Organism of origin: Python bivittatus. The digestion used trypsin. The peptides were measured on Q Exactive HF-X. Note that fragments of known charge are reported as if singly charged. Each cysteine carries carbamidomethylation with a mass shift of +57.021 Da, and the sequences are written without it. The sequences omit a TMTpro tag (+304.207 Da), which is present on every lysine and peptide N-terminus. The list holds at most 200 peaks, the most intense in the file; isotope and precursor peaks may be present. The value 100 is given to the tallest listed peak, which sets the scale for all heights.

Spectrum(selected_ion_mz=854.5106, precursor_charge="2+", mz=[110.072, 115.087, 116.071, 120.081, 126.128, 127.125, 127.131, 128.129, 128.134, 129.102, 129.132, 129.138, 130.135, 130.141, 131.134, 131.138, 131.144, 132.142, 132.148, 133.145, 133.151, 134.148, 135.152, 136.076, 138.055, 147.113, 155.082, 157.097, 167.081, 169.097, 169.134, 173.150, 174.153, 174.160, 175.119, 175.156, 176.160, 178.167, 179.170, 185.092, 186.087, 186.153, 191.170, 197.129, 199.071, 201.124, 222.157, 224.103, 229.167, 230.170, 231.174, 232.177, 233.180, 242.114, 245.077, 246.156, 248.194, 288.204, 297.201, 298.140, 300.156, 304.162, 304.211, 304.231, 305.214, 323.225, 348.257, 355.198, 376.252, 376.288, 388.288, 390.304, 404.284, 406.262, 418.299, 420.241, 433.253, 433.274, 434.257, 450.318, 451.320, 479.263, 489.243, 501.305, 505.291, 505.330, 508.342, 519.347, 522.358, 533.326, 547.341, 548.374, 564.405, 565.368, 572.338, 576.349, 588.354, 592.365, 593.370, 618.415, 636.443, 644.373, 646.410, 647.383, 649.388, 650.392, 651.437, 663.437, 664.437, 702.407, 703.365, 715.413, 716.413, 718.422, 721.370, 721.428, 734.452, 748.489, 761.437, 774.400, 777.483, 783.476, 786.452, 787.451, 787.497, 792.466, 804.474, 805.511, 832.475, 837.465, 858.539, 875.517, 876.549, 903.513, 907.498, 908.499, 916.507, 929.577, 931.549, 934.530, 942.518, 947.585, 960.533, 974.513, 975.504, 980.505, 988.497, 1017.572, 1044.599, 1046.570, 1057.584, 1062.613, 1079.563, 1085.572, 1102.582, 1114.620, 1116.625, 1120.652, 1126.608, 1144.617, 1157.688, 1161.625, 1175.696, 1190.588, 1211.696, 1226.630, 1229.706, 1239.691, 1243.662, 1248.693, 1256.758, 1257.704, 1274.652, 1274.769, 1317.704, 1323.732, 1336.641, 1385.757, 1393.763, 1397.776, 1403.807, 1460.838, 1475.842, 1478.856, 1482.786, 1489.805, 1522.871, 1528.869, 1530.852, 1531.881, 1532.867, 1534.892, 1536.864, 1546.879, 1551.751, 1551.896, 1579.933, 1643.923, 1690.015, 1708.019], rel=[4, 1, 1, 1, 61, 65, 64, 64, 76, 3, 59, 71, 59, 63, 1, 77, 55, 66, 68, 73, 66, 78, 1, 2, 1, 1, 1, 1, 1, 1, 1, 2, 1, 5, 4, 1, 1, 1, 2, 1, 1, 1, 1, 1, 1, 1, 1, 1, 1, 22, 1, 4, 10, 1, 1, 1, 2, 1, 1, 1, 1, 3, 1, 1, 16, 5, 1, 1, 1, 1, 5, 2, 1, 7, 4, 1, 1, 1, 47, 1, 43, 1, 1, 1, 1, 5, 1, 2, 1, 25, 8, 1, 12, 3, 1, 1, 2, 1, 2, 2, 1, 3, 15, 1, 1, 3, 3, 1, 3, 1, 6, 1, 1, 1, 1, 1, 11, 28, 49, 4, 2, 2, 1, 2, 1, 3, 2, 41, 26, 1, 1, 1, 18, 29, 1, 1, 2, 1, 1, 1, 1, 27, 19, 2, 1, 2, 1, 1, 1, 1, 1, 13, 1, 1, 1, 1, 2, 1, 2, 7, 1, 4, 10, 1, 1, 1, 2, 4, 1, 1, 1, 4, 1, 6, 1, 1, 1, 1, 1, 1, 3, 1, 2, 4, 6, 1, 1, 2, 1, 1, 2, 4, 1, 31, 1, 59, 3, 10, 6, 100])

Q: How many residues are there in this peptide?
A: 11 amino acid residues.

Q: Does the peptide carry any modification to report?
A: No.

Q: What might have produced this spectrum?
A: EVLDAAGPSLK
Match confidence: 99%

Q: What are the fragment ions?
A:
| m/z | ion |
|---|---|
| 126.13 | reporter |
| 127.13 | reporter |
| 127.13 | reporter |
| 128.13 | reporter |
| 128.13 | reporter |
| 129.13 | reporter |
| 129.14 | reporter |
| 130.14 | reporter |
| 130.14 | reporter |
| 131.13 | reporter |
| 131.14 | reporter |
| 131.14 | reporter |
| 132.14 | reporter |
| 132.15 | reporter |
| 133.15 | reporter |
| 133.15 | reporter |
| 134.15 | reporter |
| 135.15 | reporter |
| 155.08 | int. GP |
| 157.10 | int. PS-CO |
| 167.08 | int. PS-H2O |
| 185.09 | int. PS |
| 201.12 | int. SL |
| 224.10 | int. GPS-H2O |
| 242.11 | int. GPS |
| 300.16 | int. LDA |
| 305.21 | intact tag |
| 355.20 | int. GPSL |
| 406.26 | a1 |
| 434.26 | b1 |
| 451.32 | y1 |
| 505.33 | a2 |
| 533.33 | b2 |
| 564.41 | y2 |
| 588.35 | y9 2+ |
| 618.42 | a3 |
| 646.41 | b3 |
| 651.44 | y3 |
| 748.49 | y4 |
| 761.44 | b4 |
| 787.50 | y5-H2O |
| 804.47 | a5 |
| 805.51 | y5 |
| 832.48 | b5 |
| 858.54 | y6-H2O |
| 875.52 | a6 |
| 876.55 | y6 |
| 903.51 | b6 |
| 929.58 | y7-H2O |
| 942.52 | b7-H2O |
| 947.59 | y7 |
| 960.53 | b7 |
| 1044.60 | y8-H2O |
| 1057.58 | b8 |
| 1062.61 | y8 |
| 1116.63 | a9 |
| 1126.61 | b9-H2O |
| 1144.62 | b9 |
| 1157.69 | y9-H2O |
| 1175.70 | y9 |
| 1229.71 | a10 |
| 1239.69 | b10-H2O |
| 1256.76 | y10-H2O |
| 1257.70 | b10 |
| 1274.77 | y10 |
| 1708.02 | prec |

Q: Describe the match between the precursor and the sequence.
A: The calculated m/z is 854.5105, so the error is +0.2 ppm.

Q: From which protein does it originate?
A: Glyoxylate reductase/hydroxypyruvate reductase (GRHPR, A0A9F5N4I6), residues 46 to 56.

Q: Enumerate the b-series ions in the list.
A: b1, b2, b3, b4, b5, b6, b7, b8, b9 and b10.

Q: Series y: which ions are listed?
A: y1, y2, y3, y4, y5, y6, y7, y8, y9 and y10.